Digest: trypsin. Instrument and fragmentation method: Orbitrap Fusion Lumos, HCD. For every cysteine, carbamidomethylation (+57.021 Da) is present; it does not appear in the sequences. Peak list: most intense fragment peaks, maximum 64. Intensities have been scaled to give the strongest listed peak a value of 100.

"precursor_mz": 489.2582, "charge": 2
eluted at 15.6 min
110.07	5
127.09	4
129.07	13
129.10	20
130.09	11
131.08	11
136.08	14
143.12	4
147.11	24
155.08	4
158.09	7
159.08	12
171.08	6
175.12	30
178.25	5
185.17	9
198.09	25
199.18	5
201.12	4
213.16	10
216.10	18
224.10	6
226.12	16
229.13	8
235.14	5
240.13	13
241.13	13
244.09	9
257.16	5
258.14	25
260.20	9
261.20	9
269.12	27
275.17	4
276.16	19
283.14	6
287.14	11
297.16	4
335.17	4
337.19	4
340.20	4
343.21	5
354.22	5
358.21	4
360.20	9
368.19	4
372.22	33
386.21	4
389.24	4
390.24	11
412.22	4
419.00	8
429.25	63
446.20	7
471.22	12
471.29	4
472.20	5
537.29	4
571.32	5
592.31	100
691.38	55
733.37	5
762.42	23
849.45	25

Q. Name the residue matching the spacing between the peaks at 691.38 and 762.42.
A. The spacing of 71.04 matches alanine (A), whose residue mass is 71.04.

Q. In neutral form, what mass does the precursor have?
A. 976.502 Da, calculated as (m/z − 1.00728) × 2.

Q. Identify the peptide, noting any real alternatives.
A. GASAVYGPQK (99%)

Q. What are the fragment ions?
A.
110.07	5 [n/a]
127.09	4 [internal GP-CO]
129.07	13 [b2]
129.10	20 [y1-H2O]
130.09	11 [y1-NH3]
131.08	11 [internal AS-CO]
136.08	14 [immonium Y]
143.12	4 [n/a]
147.11	24 [y1]
155.08	4 [internal GP]
158.09	7 [n/a]
159.08	12 [internal AS]
171.08	6 [n/a]
175.12	30 [n/a]
178.25	5 [n/a]
185.17	9 [n/a]
198.09	25 [b3-H2O]
199.18	5 [n/a]
201.12	4 [n/a]
213.16	10 [n/a]
216.10	18 [b3]
224.10	6 [n/a]
226.12	16 [internal PQ]
229.13	8 [n/a]
235.14	5 [n/a]
240.13	13 [n/a]
241.13	13 [n/a]
244.09	9 [n/a]
257.16	5 [y2-H2O]
258.14	25 [y2-NH3]
260.20	9 [n/a]
261.20	9 [n/a]
269.12	27 [b4-H2O]
275.17	4 [y2]
276.16	19 [n/a]
283.14	6 [internal GPQ]
287.14	11 [b4]
297.16	4 [n/a]
335.17	4 [n/a]
337.19	4 [n/a]
340.20	4 [n/a]
343.21	5 [n/a]
354.22	5 [y3-H2O]
358.21	4 [a5]
360.20	9 [n/a]
368.19	4 [b5-H2O]
372.22	33 [y3]
386.21	4 [b5]
389.24	4 [n/a]
390.24	11 [n/a]
412.22	4 [y4-NH3]
419.00	8 [n/a]
429.25	63 [y4]
446.20	7 [internal YGPQ]
471.22	12 [n/a]
471.29	4 [n/a]
472.20	5 [n/a]
537.29	4 [n/a]
571.32	5 [n/a]
592.31	100 [y5]
691.38	55 [y6]
733.37	5 [n/a]
762.42	23 [y7]
849.45	25 [y8]

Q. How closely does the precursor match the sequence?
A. m/z (calc) = 489.2562; error = +4.1 ppm.